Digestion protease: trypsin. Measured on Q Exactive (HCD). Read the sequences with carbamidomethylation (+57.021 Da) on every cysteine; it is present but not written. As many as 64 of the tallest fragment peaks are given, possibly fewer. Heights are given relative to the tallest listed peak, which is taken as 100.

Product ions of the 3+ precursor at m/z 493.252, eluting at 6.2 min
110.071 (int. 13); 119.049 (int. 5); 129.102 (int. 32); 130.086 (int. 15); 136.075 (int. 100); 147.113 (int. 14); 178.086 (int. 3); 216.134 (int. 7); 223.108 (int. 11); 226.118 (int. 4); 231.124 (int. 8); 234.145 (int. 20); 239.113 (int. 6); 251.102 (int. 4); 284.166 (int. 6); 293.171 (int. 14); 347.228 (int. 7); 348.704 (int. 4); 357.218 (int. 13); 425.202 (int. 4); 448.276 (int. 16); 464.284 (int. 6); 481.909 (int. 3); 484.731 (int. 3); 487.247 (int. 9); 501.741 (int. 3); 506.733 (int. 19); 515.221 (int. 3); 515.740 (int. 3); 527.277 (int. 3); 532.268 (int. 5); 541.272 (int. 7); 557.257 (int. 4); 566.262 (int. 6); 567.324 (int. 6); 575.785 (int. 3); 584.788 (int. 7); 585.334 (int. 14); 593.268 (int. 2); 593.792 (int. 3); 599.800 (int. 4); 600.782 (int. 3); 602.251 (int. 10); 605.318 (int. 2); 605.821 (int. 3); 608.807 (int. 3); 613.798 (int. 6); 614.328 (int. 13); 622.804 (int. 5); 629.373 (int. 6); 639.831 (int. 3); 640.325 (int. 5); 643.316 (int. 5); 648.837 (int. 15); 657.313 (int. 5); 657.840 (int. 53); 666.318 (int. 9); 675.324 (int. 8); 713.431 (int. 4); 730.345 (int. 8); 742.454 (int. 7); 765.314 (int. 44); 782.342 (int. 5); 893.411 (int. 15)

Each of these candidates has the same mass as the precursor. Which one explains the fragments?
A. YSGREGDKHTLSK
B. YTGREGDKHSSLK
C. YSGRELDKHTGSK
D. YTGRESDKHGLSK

The answer is YSGREGDKHTLSK, option A. A count of matched b and y ions gives 18 for A, 5 for B, 8 for C and 7 for D.

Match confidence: secure, 99%
Assignments: 136.08 is immonium Y, 657.84 is y12++, 765.31 is b7, 129.10 is y1-H2O, 234.15 is y2, 506.73 is b9-H2O++, 448.28 is y4, 648.84 is y12-H2O++, 130.09 is y1-NH3, 893.41 is b8, 585.33 is y5, 147.11 is y1, 293.17 is y5++, 110.07 is immonium H, 357.22 is y6++, 614.33 is y11++, 223.11 is a2, 487.25 is precursor-H2O+++, 666.32 is b12++, 347.23 is y3, 216.13 is y2-H2O, 613.80 is b11-H2O++, 567.32 is y5-H2O, 239.11 is int. HT, 566.26 is b10++, 284.17 is y5-H2O++, 622.80 is b11++, 657.31 is b12-H2O++, 557.26 is b10-H2O++, 251.10 is b2, 348.70 is y6-NH3++, 713.43 is y6, 605.82 is y11-H2O++ isotope, 515.74 is b9++, 593.27 is b5, 605.32 is y11-H2O++